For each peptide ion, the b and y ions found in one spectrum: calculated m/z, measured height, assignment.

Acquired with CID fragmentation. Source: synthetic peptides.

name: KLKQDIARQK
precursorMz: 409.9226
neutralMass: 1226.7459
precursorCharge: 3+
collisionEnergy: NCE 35
masses: [147.113,242.186,251.658,307.187,308.200,363.729,365.714,370.281,429.743,431.272,477.298,493.791,502.310,541.327,550.333,613.367,615.394,730.421,858.479]
heights: [2,4,2,7,100,7,4,4,7,5,7,28,28,30,70,19,9,4,2]
ann: ["y1","b2","y4²⁺","b5²⁺","y5²⁺","b6²⁺","y6²⁺","b3","y7²⁺","y3","b8²⁺","y8²⁺","y4","b9²⁺","y9²⁺","b5","y5","y6","y7"]

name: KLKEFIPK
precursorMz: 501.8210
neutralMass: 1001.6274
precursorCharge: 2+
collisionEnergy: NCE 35
masses: [147.113,242.186,244.166,357.250,370.281,380.242,381.231,428.768,437.773,633.361,646.392,759.476,761.456,856.529,874.540]
heights: [2,10,65,8,8,2,7,17,14,13,4,100,42,4,41]
ann: ["y1","b2","y2","y3","b3","b6²⁺","y6²⁺","b7²⁺","y7²⁺","y5","b5","b6","y6","b7","y7"]

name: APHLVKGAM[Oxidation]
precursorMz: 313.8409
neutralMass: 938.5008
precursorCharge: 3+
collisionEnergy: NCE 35
masses: [166.053,306.156,386.213,387.735,422.207,434.739,521.275]
heights: [3,2,5,6,5,100,2]
ann: ["y1","b3","y7²⁺","b8²⁺","y4","y8²⁺","y5"]